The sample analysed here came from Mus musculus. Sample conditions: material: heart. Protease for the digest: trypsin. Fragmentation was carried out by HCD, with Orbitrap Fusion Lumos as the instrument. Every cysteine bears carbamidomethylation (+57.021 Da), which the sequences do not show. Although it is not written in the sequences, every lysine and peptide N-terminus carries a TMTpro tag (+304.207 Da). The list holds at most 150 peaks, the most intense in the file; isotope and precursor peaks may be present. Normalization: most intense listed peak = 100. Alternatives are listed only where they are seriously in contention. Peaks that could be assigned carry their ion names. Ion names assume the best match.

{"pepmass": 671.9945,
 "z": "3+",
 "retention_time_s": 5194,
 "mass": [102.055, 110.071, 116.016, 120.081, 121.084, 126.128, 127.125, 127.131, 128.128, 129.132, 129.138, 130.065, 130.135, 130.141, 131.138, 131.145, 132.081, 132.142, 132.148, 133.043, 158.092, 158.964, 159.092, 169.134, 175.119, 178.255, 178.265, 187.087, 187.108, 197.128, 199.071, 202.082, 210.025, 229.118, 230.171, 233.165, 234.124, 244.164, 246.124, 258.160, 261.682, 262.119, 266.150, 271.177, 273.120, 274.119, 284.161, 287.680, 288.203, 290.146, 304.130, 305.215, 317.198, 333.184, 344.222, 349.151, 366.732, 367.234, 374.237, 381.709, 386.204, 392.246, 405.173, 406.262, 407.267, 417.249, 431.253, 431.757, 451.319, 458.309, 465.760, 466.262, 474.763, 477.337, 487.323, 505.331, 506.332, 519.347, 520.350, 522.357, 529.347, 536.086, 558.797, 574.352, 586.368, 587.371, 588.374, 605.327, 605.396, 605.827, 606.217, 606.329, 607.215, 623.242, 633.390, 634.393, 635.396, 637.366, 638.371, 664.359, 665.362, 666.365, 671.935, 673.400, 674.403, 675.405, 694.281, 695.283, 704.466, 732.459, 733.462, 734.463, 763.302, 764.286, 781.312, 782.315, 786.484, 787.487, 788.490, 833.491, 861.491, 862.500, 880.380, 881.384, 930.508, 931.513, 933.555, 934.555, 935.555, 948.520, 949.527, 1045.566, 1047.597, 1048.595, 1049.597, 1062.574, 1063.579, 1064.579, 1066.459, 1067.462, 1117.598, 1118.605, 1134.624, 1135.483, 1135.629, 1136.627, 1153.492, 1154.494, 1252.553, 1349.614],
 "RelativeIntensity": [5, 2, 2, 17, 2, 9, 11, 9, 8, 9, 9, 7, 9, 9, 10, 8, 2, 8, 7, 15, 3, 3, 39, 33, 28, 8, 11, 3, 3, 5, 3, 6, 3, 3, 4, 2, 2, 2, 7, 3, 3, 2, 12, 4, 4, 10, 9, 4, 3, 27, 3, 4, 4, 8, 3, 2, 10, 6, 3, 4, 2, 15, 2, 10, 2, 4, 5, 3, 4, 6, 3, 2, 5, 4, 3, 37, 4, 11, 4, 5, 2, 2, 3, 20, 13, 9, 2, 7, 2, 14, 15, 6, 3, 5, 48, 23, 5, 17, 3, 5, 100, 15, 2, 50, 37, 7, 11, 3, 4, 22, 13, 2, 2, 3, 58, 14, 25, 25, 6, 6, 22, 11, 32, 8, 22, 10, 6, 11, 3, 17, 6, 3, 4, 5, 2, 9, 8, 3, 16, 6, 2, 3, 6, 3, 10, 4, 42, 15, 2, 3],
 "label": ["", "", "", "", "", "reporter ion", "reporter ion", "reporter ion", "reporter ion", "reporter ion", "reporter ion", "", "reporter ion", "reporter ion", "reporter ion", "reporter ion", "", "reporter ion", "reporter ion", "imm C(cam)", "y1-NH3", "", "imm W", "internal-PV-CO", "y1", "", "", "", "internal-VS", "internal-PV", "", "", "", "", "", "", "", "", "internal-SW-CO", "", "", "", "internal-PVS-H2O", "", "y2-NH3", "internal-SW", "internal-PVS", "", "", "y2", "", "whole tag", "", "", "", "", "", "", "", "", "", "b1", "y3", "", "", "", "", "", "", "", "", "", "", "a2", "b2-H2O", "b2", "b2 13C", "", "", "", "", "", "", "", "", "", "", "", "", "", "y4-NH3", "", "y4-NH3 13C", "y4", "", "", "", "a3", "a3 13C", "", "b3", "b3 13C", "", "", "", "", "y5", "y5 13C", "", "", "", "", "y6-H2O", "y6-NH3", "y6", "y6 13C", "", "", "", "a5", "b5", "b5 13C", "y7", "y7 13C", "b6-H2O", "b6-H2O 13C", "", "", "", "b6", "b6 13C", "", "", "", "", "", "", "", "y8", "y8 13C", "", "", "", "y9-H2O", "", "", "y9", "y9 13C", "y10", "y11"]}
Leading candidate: SLCPVSWVSAW[Dioxidation]DDR
P(correct): 90%
Other possibilities: none in contention
Calculated mass: 2012.9587 Da | Precursor mass error: +1.5 ppm | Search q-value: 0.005 | From protein: Cytochrome c oxidase subunit 6B1 (Cox6b1, P56391) | Position in protein: 63-76 | Species: Mus musculus | Precursor neutral mass: 2012.962 Da | Order not fixed by the main ion series: none